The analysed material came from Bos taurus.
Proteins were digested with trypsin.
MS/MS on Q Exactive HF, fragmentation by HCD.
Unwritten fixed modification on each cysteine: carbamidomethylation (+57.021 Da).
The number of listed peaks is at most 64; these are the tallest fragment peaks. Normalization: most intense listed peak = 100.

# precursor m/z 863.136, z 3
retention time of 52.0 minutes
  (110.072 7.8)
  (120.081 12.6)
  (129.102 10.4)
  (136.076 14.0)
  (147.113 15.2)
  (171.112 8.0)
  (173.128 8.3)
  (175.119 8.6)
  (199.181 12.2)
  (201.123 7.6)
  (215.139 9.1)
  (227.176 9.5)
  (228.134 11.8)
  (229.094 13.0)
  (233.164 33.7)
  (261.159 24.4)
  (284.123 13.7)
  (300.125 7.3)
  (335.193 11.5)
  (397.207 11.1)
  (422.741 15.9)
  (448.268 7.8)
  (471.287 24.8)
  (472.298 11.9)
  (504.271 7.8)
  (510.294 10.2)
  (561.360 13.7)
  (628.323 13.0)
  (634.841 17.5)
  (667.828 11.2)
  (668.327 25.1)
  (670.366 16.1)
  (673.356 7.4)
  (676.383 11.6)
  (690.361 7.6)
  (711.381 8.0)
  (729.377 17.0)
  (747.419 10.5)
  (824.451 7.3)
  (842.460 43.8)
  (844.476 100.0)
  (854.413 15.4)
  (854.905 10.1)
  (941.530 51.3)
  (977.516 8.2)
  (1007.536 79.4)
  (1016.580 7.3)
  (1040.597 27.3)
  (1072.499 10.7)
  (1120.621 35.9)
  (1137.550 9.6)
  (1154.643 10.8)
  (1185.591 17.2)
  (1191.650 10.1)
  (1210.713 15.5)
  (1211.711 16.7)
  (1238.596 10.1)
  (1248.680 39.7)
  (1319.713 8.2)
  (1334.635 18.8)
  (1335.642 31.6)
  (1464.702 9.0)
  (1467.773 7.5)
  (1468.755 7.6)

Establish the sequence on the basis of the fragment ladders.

The uncharged mass of the precursor at m/z 863.136 (3+) is 2586.386 Da.

y ladder, read from the C-terminal end, beginning with water plus a proton (19.018):
y1 147.113: +128.095 = K
y3 335.193: +188.080 = a gap (could be G + M, or S + T, in either order)
y4 448.268: +113.075 = L/I
y5 561.360: +113.092 = L/I
y6 676.383: +115.023 = D
y7 747.419: +71.036 = A
y8 844.476: +97.057 = P
y9 1007.536: +163.060 = Y
y10 1120.621: +113.085 = L/I
y11 1191.650: +71.029 = A
y12 1248.680: +57.030 = G
y13 1319.713: +71.033 = A
Going from the last y ion to the whole peptide (MH+): 1267.68 = an unread stretch

b series read N-terminus first; origin at a proton (1.007):
b? 628.323: +627.316 = an unread stretch
b? 729.377: +101.054 = T
b? 842.460: +113.083 = L/I
b? 941.530: +99.070 = V
b? 1040.597: +99.067 = V
b? 1154.643: +114.046 = N
b? 1467.773: +313.130 = an unread stretch

Between the cleavages of b 1154.643 and y 1319.713, by the precursor mass: 114.04 = N

These singly charged ions give only part of the sequence: [627.316]TLVVNNAGALYPADLL[188.080]K. Read L as L or I.

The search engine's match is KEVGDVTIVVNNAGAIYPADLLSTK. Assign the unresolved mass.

KEVGDV weighs 627.323, for the gap of 627.316.
ST weighs 188.080, for the gap of 188.080.
Peptide mass: 2586.390 Da (calculated).

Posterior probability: 99%
Peaks accounted for: 147.11: y1; 335.19: y3; 448.27: y4; 561.36: y5; 676.38: y6; 747.42: y7; 844.48: y8; 422.74: y8^2; 1007.54: y9; 504.27: y9^2; 1120.62: y10; 1191.65: y11; 1248.68: y12; 1319.71: y13; 628.32: b6; 729.38: b7; 842.46: b8; 941.53: b9; 1040.60: b10; 1154.64: b11; 634.84: b12^2; 670.37: b13^2; 1467.77: b15; 129.10: y1-18; 397.21: b4-17; 824.45: b8-18; 690.36: b14-17^2; 173.13: VT-28 internal; 199.18: LL-28 internal; 201.12: VT internal; 215.14: TI internal; 227.18: LL internal; 229.09: NN internal; 284.12: PAD internal; 510.29: PADLL internal; 136.08: immonium Y